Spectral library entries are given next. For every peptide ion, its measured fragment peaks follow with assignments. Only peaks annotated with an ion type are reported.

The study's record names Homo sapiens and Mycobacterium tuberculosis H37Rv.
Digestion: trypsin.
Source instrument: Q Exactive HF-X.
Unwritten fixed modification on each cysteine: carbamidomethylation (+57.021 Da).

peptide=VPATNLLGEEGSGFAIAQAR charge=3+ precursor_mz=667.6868
1225.606|9 (b13),
977.515|8 (y10),
895.486|6 (b9),
833.460|19 (y8),
776.443|13 (y7),
766.447|5 (b8),
709.424|12 (b7),
629.372|49 (y6),
610.356|6 (int PATNLL),
596.340|9 (b6),
558.335|38 (y5),
445.253|40 (y4),
374.215|10 (y3),
270.145|5 (int PAT),
219.113|5 (int FA),
205.098|5 (int GF),
202.082|8 (int GSG),
187.072|15 (int GE),
185.129|5 (int AI),
177.102|8 (int GF-28),
175.119|13 (y1),
159.076|5 (int GE-28),
157.133|5 (int AI-28),
120.081|100 (Imm-F),
102.055|12 (Imm-E),
101.071|13 (Imm-Q)
Probability: 99%

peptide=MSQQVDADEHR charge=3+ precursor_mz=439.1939
969.437|27 (y8),
952.415|18 (y8-17),
841.381|34 (y7),
742.314|79 (y6),
627.285|45 (y5),
556.247|47 (y4),
540.247|24 (y9-18^2),
441.221|29 (y3),
312.178|47 (y2),
191.085|41 (a2),
175.119|63 (y1),
110.072|100 (Imm-H),
104.053|76 (Imm-M),
101.072|37 (Imm-Q)
Probability: 99%